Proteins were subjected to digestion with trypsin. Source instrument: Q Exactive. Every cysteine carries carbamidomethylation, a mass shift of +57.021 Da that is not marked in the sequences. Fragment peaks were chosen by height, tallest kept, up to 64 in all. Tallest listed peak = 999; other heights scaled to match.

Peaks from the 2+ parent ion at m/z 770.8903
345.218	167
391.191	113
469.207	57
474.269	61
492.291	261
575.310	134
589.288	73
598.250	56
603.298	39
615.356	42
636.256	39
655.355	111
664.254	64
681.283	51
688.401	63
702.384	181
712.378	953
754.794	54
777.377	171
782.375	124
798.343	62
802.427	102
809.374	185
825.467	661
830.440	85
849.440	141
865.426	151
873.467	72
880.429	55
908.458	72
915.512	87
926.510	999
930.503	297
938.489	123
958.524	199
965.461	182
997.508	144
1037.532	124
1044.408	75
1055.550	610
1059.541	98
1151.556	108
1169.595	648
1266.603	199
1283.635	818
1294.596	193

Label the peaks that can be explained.
492.291: y4 | 655.355: y5 | 712.378: y6 | 825.467: y7 | 926.510: y8 | 1055.550: y9 | 1169.595: y10 | 1283.635: y11 | 1037.532: y9-H2O | 1266.603: y11-NH3 | 469.207: b5-NH3 | 598.250: b6-NH3

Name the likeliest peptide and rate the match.
GTVNNETLGYFIGR
Estimated confidence: 0.99